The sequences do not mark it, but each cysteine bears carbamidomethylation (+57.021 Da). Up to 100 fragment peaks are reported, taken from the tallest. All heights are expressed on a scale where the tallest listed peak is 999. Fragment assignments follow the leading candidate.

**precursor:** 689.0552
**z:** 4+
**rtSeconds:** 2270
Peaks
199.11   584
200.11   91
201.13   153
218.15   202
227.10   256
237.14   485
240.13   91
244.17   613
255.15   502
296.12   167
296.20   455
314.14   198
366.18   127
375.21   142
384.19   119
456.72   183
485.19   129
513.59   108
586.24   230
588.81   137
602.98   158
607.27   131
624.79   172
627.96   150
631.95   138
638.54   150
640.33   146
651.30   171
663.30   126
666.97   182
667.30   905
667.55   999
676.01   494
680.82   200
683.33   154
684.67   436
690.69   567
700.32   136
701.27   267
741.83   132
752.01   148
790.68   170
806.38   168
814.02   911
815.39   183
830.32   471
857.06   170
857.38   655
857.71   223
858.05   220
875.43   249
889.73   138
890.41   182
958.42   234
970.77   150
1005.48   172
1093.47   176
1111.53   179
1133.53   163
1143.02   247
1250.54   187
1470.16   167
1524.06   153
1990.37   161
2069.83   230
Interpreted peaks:
y2 +VH 255.15
y3 +E 384.19
y5 +SD 586.24
y6 +D 701.27
y7 +E 830.32
y8 +K 958.42
y10 +YE 1250.54
y16^3 627.96
y19^3 +QED 752.01
y21^3 +GE 814.02
y22^3 +E 857.06
y23^4 +P 667.30
b3 +SPE 314.14
b21^3 790.68
y2-H2O 237.14
y3-H2O 366.18
b3-H2O 296.12
y23^4 iso1 667.55
Proposed peptides: {"SPEGEQEDRPGLHAYEKEDSDEVH": "fairly high"}
PTMs: none; Molecular formula: C114H169N33O47; Theoretical neutral mass: 2752.1849 Da; Precursor error: +2.5 ppm; Protein match: Lymphocyte-specific protein 1 (LSP1, P33241); Measured neutral mass: 2752.192 Da; Order not shown by the fragments: G4-E5, Q6-D8, R9-A14, Y15-E16, S20-D21, V23-H24

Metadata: This one is from Homo sapiens. Sample details: material: colon mucosa biopsy (sigmoid); clinical group: ulcerative colitis (non-inflamed tissue); method: nanoLC C18, Q Exactive Plus, positive DDA, label-free. Fragmentation type: HCD.